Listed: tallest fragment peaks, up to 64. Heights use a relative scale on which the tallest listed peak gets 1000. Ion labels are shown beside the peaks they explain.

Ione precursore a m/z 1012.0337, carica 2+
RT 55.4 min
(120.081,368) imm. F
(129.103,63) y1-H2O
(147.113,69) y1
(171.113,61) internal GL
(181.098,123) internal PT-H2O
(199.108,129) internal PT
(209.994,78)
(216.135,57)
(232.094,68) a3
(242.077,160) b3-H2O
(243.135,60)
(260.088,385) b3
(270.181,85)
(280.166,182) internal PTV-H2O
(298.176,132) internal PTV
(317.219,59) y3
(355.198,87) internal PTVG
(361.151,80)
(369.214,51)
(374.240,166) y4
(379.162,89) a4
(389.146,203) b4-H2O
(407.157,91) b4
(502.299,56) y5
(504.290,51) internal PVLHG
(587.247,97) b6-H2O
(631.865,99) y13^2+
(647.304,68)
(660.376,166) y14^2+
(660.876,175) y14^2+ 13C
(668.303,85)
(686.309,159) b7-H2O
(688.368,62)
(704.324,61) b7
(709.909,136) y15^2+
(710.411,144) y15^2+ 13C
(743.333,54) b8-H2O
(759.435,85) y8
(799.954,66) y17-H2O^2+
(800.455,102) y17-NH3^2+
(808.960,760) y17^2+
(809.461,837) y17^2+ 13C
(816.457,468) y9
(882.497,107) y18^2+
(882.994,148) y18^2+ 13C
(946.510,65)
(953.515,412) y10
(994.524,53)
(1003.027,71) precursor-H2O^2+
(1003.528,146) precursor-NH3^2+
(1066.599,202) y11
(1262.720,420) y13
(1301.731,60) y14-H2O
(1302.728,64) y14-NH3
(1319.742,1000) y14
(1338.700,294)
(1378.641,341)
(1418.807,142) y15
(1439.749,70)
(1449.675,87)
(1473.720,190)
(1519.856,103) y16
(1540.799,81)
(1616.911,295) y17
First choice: DGSFPTVGPVLHGGSLQGGLK (confidence 99%)
Elemental formula: C90H143N25O28
Error: -0.3 ppm
Matched intensity: 83%
Bond coverage: 14 of 20
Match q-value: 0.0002
Precursor neutral mass: 2022.053 Da
Order taken from the database: D1-S3, P9-V10, G14-L16, G19-L20

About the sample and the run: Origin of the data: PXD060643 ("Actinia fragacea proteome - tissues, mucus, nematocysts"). Source species: Actinia fragacea. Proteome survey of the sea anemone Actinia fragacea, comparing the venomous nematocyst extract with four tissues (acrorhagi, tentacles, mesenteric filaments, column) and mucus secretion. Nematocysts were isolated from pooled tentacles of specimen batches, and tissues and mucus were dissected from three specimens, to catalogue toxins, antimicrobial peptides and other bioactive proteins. Experimental condition: extract: SDT buffer protein extract, trypsin digest. The digest was prepared with trypsin. Acquisition: HCD on Q Exactive HF.